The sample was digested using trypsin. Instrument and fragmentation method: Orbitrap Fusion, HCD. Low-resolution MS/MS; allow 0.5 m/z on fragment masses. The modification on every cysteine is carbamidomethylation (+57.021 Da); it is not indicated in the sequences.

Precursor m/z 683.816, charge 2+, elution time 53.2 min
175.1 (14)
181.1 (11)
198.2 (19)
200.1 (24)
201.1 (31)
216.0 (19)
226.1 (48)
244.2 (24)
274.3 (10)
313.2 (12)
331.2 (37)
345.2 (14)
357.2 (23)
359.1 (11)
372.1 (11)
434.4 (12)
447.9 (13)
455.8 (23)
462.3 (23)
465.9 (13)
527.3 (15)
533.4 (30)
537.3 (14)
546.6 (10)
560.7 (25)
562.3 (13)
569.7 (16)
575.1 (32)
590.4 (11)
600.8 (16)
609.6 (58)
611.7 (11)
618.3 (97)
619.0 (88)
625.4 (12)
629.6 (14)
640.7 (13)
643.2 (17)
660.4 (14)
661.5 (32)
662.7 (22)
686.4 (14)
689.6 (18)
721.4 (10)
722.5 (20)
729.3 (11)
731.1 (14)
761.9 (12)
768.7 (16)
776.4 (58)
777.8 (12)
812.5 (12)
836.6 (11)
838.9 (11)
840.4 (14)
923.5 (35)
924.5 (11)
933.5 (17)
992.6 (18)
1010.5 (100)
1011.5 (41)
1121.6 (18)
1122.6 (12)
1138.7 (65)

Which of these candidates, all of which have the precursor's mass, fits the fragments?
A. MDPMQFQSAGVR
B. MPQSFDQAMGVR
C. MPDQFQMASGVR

Candidate B. Matches (b and y ions) = 5 for A, 13 for B and 8 for C.

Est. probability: 0.99
Fragment ions:
1010.5 → y9
618.3 → y11^2
1138.7 → y10
776.4 → y7
1011.5 → y9+i
331.2 → y3
923.5 → y8
661.5 → y6
201.1 → a2
533.4 → y5
357.2 → b3
462.3 → y4
1121.6 → y10-NH3
175.1 → y1
1122.6 → y10-NH3+i
313.2 → y3-H2O
924.5 → y8+i
274.3 → y2